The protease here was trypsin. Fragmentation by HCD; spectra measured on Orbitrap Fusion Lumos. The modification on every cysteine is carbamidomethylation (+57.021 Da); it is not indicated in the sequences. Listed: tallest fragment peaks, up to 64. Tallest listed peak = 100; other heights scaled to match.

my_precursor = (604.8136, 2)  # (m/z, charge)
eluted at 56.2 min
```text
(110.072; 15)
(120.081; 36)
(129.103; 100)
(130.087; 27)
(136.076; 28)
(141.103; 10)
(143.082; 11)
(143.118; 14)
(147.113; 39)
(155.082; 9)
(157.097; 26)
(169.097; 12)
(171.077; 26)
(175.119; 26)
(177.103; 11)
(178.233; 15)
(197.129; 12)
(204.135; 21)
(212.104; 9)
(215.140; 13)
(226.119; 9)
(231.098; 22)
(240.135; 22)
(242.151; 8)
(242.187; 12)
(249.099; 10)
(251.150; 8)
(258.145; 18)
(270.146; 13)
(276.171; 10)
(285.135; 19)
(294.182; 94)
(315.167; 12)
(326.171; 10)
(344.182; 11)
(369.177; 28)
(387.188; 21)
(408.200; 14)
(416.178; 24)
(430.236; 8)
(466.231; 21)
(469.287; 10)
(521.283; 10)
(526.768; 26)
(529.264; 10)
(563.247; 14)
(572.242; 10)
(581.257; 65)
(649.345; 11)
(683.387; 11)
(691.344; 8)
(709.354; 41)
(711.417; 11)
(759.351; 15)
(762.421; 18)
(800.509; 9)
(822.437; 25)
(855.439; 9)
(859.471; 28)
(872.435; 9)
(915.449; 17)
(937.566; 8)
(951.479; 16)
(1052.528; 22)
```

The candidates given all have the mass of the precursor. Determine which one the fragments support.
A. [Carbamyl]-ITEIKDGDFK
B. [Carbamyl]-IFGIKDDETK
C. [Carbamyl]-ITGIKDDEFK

The answer is A. A count of matched b and y ions gives 13 for A, 4 for B and 9 for C.

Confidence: 0.90
Annotated peaks: 120.081 -> immonium F, 129.103 -> a1, 130.087 -> y1-NH3, 147.113 -> y1, 157.097 -> b1, 231.098 -> int. TE, 240.135 -> b2-H2O, 242.187 -> int. IK, 258.145 -> b2, 276.171 -> y2-H2O, 294.182 -> y2, 326.171 -> int. TEI-H2O, 344.182 -> int. TEI, 369.177 -> b3-H2O, 387.188 -> b3, 416.178 -> int. KDGD, 466.231 -> y4, 526.768 -> y9++, 563.247 -> y5-H2O, 581.257 -> y5, 691.344 -> y6-H2O, 709.354 -> y6, 822.437 -> y7, 915.449 -> b8, 951.479 -> y8, 1052.528 -> y9